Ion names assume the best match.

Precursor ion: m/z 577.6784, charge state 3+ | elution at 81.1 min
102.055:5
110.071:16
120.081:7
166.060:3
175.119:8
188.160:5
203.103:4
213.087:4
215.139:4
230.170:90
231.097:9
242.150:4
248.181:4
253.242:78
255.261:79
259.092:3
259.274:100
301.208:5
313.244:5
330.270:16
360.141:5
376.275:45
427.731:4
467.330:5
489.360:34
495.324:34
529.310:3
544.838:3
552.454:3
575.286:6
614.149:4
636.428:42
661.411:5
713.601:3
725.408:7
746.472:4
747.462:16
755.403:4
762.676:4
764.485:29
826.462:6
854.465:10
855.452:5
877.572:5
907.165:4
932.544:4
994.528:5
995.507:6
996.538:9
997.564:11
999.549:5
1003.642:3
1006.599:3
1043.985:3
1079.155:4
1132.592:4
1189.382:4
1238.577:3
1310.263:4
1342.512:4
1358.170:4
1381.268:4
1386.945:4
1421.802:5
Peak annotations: y1 at 376.275, y2 at 489.360, y3 at 636.428, y4 at 764.485, y5 at 877.572, b2 at 495.324, b4 at 725.408, b5(2+) at 427.731, y4-H2O at 746.472, y4-NH3 at 747.462, a1 at 330.270, a2 at 467.330, int(TEE) at 360.141, Imm-E at 102.055, Imm-H at 110.071, Imm-F at 120.081, cleaved tag at 230.170
Candidate sequences: {"K[TMT6plex]HTEEIQFLK[TMT6plex]": "55%", "[TMT6plex]-KHTEEIQFLK[TMT6plex]": "40%"}
Source protein: Dynein light intermediate chain, axonemal (MGAL_10B056931, A0A8B6HSL7)
Protein positions: 230-239
Species: Mytilus galloprovincialis

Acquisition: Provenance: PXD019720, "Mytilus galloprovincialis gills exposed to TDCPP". Organism(s): Mytilus galloprovincialis. Peptides were produced with trypsin as the protease. MS/MS acquired on LTQ Orbitrap Elite.